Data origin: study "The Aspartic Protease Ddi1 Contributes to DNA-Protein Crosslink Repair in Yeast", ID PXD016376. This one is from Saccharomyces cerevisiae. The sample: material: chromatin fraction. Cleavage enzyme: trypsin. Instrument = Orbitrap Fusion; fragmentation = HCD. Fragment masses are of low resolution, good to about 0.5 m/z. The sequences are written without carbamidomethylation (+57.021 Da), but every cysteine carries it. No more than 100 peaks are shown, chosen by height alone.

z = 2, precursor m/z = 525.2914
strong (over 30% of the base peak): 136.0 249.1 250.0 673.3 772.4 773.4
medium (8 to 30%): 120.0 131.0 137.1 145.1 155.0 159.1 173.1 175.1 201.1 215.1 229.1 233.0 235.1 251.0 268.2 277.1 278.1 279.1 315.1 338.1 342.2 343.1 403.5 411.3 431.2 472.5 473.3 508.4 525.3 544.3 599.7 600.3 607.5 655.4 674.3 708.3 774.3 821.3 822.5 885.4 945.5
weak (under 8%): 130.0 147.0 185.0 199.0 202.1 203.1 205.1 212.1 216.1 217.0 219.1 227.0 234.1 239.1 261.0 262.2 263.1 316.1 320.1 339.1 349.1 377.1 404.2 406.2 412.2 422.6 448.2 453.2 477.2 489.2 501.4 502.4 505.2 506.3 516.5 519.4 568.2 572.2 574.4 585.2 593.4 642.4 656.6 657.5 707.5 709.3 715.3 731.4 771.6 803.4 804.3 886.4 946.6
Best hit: NYVELYLK[Label:13C(6)15N(2)]
P(correct): 99%
Modified residues: a heavy SILAC label on K8; Formula: C44[13C]6H76N8[15N]2O14; Monoisotopic mass: 1048.5684 Da; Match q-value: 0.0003; From protein: DNA topoisomerase 2 (TOP2, P06786); Species: Saccharomyces cerevisiae
Ion assignments: 772.4 = y6 | 136.0 = Imm-Y | 250.0 = a2 | 773.4 = y6 M+1 | 673.3 = y5 | 155.0 = y1 | 268.2 = y2 | 278.1 = b2 | 544.3 = y4 | 674.3 = y5 M+1 | 431.2 = y3 | 655.4 = y5-H2O | 377.1 = b3 | 261.0 = b2-NH3 | 656.6 = y5-H2O M+1 | 489.2 = b4-NH3 | 349.1 = a3